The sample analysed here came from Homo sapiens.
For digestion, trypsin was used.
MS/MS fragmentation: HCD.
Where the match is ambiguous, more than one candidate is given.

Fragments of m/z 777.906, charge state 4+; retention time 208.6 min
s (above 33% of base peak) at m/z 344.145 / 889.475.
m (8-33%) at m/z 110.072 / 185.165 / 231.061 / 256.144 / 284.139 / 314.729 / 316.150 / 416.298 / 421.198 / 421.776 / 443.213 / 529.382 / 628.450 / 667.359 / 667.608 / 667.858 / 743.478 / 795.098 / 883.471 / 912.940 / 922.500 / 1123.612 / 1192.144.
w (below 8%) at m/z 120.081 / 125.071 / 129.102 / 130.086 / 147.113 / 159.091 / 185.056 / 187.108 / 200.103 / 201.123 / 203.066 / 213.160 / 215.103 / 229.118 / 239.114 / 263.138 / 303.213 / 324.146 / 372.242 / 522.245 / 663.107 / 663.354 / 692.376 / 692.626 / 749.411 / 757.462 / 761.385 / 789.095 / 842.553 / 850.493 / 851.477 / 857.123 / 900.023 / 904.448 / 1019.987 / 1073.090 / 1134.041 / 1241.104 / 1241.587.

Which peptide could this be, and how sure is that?
DDIVPWHTSMQVADRVLSTDVDVILRK - fairly high

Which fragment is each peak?
110.072,immonium H
129.102,y1-H2O
130.086,y1-NH3
147.113,y1
159.091,immonium W
185.165,internal IV-CO
187.108,internal DV-CO
201.123,internal LS
203.066,a2
213.160,internal IV
215.103,internal DV
229.118,internal DI
231.061,b2
239.114,internal HT
256.144,internal PW-CO
284.139,internal PW
303.213,y2
314.729,y5^2+
316.150,a3
324.146,internal WH
344.145,b3
372.242,y6^2+
416.298,y3
421.198,internal PWH
421.776,y7^2+
443.213,b4
522.245,internal PWHT
529.382,y4
628.450,y5
743.478,y6
749.411,y20^3+
757.462,y13^2+
795.098,y21^3+
842.553,y7
850.493,y15^2+
857.123,y22^3+
889.475,y23^3+
900.023,y16^2+
922.500,y24^3+
1073.090,y19^2+
1123.612,y20^2+
1134.041,b20^2+
1192.144,y21^2+